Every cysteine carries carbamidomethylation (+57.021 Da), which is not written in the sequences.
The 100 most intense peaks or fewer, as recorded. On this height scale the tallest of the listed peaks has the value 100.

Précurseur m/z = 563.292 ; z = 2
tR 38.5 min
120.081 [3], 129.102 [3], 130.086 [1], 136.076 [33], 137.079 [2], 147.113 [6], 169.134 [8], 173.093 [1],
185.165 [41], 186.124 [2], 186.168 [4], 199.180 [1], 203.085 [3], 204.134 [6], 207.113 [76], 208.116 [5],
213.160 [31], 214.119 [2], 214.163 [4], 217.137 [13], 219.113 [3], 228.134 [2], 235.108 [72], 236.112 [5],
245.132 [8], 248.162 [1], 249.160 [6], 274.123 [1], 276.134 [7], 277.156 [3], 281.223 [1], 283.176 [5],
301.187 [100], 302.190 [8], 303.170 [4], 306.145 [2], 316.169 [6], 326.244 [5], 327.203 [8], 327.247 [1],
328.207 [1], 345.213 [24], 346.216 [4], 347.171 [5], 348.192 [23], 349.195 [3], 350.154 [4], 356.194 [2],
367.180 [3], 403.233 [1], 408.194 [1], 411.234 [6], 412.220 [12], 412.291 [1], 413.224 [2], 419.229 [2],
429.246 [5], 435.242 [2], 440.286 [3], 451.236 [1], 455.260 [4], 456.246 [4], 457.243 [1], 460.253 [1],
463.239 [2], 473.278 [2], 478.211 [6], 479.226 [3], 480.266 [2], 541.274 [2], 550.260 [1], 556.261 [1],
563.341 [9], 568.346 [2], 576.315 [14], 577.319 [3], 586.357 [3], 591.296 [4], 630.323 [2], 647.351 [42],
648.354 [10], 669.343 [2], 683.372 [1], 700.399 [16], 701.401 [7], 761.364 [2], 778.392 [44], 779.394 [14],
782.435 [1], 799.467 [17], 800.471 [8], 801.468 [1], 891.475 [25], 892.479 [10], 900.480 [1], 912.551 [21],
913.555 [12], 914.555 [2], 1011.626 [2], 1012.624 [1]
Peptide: AYLMAFQPGK
Reliability: confident
Molecular formula: C53H80N12O13S; Matched intensity: 67%; Cleavages seen: 8 of 9; Measured neutral mass: 1124.569 Da
Identified fragments: 147.113 [y1], 204.134 [y2], 301.187 [y3], 429.246 [y4], 576.315 [y5], 647.351 [y6], 778.392 [y7], 891.475 [y8], 235.108 [b2], 348.192 [b3], 129.102 [y1-H2O], 130.086 [y1-NH3], 186.124 [y2-H2O], 283.176 [y3-H2O], 411.234 [y4-H2O], 412.220 [y4-NH3], 630.323 [y6-NH3], 761.364 [y7-NH3], 207.113 [a2], 203.085 [internal MA], 217.137 [internal LM-CO], 219.113 [internal AF], 245.132 [internal LM], 249.160 [internal YL-CO], 276.134 [internal FQ], 277.156 [internal YL], 316.169 [internal LMA], 347.171 [internal AFQ], 350.154 [internal MAF], 408.194 [internal YLM], 463.239 [internal LMAF], 478.211 [internal MAFQ], 120.081 [imm(F)], 136.076 [imm(Y)], 137.079 [imm(Y) isotope], 208.116 [a2 isotope], 236.112 [b2 isotope], 302.190 [y3 isotope], 349.195 [b3 isotope], 413.224 [y4-NH3 isotope], 577.319 [y5 isotope], 648.354 [y6 isotope], 779.394 [y7 isotope], 892.479 [y8 isotope]

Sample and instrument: The sample: run type: standard. Ions fragmented via HCD. The sample consists of synthetic peptides.